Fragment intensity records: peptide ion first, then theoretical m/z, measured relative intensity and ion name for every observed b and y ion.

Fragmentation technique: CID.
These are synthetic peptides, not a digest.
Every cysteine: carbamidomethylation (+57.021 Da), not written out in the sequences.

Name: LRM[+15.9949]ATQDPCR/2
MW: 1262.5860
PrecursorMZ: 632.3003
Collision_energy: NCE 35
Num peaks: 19
270.192 1 b2
295.160 1 b5²⁺
335.150 1 y2
338.148 1 y5²⁺
359.189 2 b6²⁺
417.228 1 b3
424.190 1 y7²⁺
432.202 96 y3
465.229 2 b8²⁺
545.244 3 b9²⁺
547.229 6 y4
675.288 2 y5
717.371 1 b6
776.336 2 y6
832.398 100 b7
847.373 2 y7
929.451 1 b8
994.408 2 y8
1089.482 3 b9

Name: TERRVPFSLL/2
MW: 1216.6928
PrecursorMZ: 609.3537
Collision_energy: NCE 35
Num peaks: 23
231.098 1 b2
245.186 3 y2
321.688 1 b5²⁺
332.218 3 y3
370.214 1 b6²⁺
387.199 1 b3
416.258 1 y7²⁺
443.748 1 b7²⁺
479.286 1 y4
487.264 8 b8²⁺
494.309 100 y8²⁺
543.300 14 b4
543.806 14 b9²⁺
558.830 3 y9²⁺
576.339 8 y5
642.368 2 b5
675.408 3 y6
739.421 1 b6
831.509 3 y7
886.489 1 b7
973.521 1 b8
987.610 1 y8
1086.605 1 b9

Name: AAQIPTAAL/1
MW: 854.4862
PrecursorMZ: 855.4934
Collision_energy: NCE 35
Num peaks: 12
271.140 2 b3
274.176 1 y3
375.224 1 y4
384.224 5 b4
472.277 100 y5
481.277 2 b5
582.325 5 b6
585.361 10 y6
653.362 66 b7
713.419 6 y7
724.399 84 b8
784.456 1 y8

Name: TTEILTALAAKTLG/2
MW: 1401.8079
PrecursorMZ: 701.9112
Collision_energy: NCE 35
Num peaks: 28
203.103 1 b2
290.171 7 y3
332.145 2 b3
337.216 1 y7²⁺
418.266 15 y4
423.258 1 y9²⁺
445.229 3 b4
489.303 18 y5
557.329 16 b11²⁺
558.313 5 b5
560.340 21 y6
607.853 76 b12²⁺
651.387 4 y13²⁺
659.361 8 b6
664.395 100 b13²⁺
673.424 27 y7
730.398 6 b7
744.461 6 y8
843.482 13 b8
845.509 7 y9
914.519 16 b9
958.593 6 y10
985.556 26 b10
1071.677 3 y11
1113.651 18 b11
1200.720 7 y12
1214.699 58 b12
1301.767 1 y13

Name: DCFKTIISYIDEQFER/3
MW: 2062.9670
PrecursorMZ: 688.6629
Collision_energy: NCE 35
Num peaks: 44
226.119 1 y3²⁺
276.065 4 b2
276.118 4 b4²⁺
290.148 1 y4²⁺
304.162 11 y2
326.642 1 b5²⁺
354.669 1 y5²⁺
383.184 1 b6²⁺
412.183 3 y6²⁺
423.133 2 b3
439.726 4 b7²⁺
451.230 27 y3
468.725 16 y7²⁺
483.242 6 b8²⁺
551.228 8 b4
564.773 16 b9²⁺
579.289 23 y4
593.772 12 y9²⁺
621.315 58 b10²⁺
650.314 6 y10²⁺
652.276 10 b5
678.829 13 b11²⁺
706.856 2 y11²⁺
708.331 22 y5
743.350 14 b12²⁺
757.380 1 y12²⁺
765.360 10 b6
807.379 17 b13²⁺
821.428 3 y13²⁺
823.358 100 y6
878.444 26 b7
880.914 17 b14²⁺
894.962 7 y14²⁺
936.442 39 y7
965.476 12 b8
1099.505 5 y8
1128.539 27 b9
1186.537 6 y9
1241.623 5 b10
1356.650 1 b11
1412.706 1 y11
1485.693 1 b12
1513.753 1 y12
1613.752 1 b13

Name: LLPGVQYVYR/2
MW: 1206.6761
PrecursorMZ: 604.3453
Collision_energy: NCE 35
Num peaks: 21
175.119 1 y1
227.175 2 b2
324.228 1 b3
338.182 1 y2
381.250 1 b4
414.224 1 y6²⁺
437.251 1 y3
442.735 1 y7²⁺
480.318 1 b5
491.261 100 y8²⁺
547.803 1 y9²⁺
600.314 1 y4
608.377 1 b6
728.373 2 y5
771.440 1 b7
827.441 1 y6
870.508 1 b8
884.462 1 y7
981.515 9 y8
1033.572 1 b9
1094.599 1 y9